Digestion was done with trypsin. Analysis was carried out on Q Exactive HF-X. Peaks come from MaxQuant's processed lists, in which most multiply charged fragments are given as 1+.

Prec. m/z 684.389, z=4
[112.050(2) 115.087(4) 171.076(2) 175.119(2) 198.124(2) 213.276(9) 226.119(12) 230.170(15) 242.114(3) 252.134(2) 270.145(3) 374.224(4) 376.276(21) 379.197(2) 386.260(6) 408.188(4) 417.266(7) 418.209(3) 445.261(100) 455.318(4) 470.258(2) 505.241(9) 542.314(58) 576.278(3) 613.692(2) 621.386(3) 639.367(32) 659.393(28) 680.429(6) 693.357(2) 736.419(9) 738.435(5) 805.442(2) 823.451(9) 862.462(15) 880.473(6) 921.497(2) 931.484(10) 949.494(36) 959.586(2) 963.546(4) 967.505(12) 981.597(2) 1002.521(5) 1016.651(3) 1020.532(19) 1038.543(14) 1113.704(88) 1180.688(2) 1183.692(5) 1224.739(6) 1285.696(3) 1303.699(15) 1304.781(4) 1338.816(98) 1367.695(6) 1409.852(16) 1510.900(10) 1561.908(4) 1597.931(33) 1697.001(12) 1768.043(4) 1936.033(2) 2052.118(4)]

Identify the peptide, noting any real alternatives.
  [TMT6plex]-SGAPPPSGSAVSTAPQPK[TMT6plex]PADK[TMT6plex] (99%)

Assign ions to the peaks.
198.124 int PQ-CO; 226.119 int PQ; 230.170 intact tag; 242.114 int PSG; 252.134 int TAP-H2O; 270.145 int TAP; 374.224 b2; 376.276 y1; 379.197 int PPPS; 417.266 a3; 445.261 b3; 455.318 int PK[TMT6plex]; 542.314 b4; 621.386 y7^2+; 639.367 b5; 659.393 y4; 680.429 int PQPK[TMT6plex]; 736.419 b6; 738.435 int PK[TMT6plex]PAD; 805.442 b7-H2O; 823.451 b7; 862.462 b8-H2O; 880.473 b8; 949.494 b9-H2O; 967.505 b9; 1016.651 y5; 1020.532 b10-H2O; 1038.543 b10; 1113.704 y6; 1224.739 y7-NH3; 1338.816 y8; 1409.852 y9; 1510.900 y10; 1597.931 y11; 1697.001 y12; 1768.043 y13

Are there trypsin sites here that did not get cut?
No site was missed.

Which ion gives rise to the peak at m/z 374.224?
Peak m/z 374.224 -> b2: the first 2 residues (SG), charge 1+.